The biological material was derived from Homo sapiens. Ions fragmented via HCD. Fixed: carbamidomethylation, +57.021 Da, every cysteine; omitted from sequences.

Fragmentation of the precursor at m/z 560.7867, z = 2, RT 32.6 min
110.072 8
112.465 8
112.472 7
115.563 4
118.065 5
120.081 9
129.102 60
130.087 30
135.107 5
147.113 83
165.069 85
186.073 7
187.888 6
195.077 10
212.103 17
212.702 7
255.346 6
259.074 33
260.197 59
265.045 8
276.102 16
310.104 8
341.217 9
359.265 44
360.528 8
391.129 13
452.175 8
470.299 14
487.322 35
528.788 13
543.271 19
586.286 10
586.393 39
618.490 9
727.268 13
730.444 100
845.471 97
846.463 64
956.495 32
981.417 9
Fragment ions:
- y1, 147.113
- y2, 260.197
- y3, 359.265
- y4, 487.322
- y5, 586.393
- y7, 730.444
- y8, 845.471
- b2, 276.102
- b3, 391.129
- y1-H2O, 129.102
- y1-NH3, 130.087
- y4-NH3, 470.299
- y9-NH3, 956.495
- b2-CH4SO, 212.103
- b2-NH3, 259.074
- p-CH4SO++, 528.788
- internal QVI, 341.217
Shortlist:
1) M(+15.99)QDGSVQVIK [very high]
PTMs: oxidation on M1
Molecular formula: C46H81N13O17S
Theoretical neutral mass: 1119.5594 Da
Mass error: -0.5 ppm
Bonds covered: 7 of 9
Protein match: Protein kintoun (DNAAF2, Q9NVR5)
Measured neutral mass: 1119.559 Da